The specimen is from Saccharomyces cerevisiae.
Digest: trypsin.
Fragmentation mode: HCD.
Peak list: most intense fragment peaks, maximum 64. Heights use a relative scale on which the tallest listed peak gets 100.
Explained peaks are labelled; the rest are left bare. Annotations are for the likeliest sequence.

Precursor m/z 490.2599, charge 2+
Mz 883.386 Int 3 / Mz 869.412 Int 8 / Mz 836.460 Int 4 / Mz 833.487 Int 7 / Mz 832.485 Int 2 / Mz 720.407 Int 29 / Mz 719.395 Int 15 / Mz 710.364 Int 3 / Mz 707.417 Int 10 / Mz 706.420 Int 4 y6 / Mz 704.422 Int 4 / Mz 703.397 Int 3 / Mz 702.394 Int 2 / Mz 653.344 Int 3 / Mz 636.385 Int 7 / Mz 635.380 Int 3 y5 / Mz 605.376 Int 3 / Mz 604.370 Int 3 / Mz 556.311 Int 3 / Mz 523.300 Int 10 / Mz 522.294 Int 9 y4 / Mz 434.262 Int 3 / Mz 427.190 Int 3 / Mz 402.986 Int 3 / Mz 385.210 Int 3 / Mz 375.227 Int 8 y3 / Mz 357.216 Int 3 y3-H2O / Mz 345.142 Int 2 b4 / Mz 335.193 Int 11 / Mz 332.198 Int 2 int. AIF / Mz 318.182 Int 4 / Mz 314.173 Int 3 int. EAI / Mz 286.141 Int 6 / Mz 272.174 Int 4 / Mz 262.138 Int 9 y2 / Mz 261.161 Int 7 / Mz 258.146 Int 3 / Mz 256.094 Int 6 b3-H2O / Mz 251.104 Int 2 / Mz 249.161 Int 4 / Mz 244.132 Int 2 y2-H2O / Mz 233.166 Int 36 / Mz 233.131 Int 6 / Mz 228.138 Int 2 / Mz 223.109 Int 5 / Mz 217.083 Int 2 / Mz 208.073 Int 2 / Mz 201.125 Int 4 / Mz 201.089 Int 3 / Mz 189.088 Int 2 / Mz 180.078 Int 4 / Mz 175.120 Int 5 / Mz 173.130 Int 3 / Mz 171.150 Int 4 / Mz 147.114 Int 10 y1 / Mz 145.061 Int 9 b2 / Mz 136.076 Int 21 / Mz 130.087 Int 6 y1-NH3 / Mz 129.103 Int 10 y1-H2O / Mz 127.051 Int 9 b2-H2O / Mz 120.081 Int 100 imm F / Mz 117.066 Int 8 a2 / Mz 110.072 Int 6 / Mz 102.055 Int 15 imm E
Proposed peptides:
1. GSEAIFLDK (very strong, 99%)
PTMs: none
Molecular formula: C44H70N10O15
Calculated monoisotopic mass: 978.5022 Da
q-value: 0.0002
Species: Saccharomyces cerevisiae
Measured neutral mass: 978.505 Da